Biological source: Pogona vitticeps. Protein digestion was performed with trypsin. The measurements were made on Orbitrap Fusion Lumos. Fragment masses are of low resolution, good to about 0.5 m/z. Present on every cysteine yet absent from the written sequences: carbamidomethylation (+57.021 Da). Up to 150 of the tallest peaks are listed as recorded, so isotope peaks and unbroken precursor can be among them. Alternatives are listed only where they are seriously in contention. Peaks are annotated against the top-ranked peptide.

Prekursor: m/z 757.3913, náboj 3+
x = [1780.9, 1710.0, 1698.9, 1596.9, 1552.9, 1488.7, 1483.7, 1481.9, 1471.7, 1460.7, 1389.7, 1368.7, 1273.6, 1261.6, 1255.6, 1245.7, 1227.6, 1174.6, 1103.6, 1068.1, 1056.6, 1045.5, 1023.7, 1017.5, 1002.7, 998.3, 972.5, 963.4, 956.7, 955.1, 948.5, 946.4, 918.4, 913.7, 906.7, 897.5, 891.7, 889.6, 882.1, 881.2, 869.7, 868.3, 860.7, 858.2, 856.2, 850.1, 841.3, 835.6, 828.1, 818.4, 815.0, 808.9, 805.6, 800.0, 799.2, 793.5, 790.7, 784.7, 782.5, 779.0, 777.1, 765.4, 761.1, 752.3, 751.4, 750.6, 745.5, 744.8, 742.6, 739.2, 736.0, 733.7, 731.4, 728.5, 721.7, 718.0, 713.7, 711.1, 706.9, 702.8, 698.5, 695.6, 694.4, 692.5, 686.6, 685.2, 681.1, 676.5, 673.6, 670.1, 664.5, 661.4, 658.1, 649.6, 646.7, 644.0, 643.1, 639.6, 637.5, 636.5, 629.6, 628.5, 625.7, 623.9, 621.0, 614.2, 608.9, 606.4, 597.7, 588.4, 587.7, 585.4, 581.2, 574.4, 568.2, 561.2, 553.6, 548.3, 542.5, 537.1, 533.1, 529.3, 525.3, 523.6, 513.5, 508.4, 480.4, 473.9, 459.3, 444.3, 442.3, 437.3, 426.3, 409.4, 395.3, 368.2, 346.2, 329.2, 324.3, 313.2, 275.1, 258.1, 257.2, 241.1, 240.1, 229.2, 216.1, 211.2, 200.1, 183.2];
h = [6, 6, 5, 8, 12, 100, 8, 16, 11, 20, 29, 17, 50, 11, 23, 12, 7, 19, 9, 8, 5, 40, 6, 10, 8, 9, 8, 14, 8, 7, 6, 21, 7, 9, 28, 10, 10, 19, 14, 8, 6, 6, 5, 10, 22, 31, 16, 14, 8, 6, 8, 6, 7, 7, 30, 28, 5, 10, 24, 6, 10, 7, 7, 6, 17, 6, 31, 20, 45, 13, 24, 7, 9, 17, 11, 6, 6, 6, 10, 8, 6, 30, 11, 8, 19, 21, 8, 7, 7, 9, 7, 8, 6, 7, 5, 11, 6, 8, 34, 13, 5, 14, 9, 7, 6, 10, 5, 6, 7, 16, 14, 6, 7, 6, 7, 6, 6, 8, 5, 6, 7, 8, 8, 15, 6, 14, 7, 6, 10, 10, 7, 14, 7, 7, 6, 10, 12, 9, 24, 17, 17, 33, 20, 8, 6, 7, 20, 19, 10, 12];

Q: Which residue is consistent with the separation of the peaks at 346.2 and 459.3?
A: It works out to 113.1, which fits leucine or isoleucine (L/I) (residue mass 113.1).

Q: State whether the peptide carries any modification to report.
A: The answer is no.

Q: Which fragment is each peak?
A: 275.1 y2+ +QQ, 346.2 y3+ +A, 459.3 y4+ +L, 782.5 y7+ +PLI, 216.1 b2+ +TN, 313.2 b3+ +P, 444.3 b4+ +M, 685.2 b7+ +PSG, 841.3 b8+ +R, 1103.6 b10+ +FD, 1261.6 b12+ +SA, 1389.7 b13+ +Q, 695.6 b13++, 1488.7 b14+ +V, 744.8 b14++, 1698.9 b16+ +PL, 850.1 b16++, 906.7 b17++ +I, 257.2 y2-H2O+, 258.1 y2-NH3+, 442.3 y4-NH3+, 1471.7 b14-NH3+, 736.0 b14-H2O++, 897.5 b17-H2O++, 793.5 b15++ or y14++, 751.4 parent-H2O+++

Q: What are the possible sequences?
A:
1) TNPMPSGRFDSAQVPLILAQQ	0.98

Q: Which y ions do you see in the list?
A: y2, y3, y4 and y7.

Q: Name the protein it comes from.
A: Alpha-sarcoglycan (SGCA, A0A6J0TQE4), residues 374 to 394.

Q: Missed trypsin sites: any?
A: The count is 1, after R8.

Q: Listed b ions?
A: b2, b3, b4, b7, b8, b10, b12, b13, b14, b16 and b17.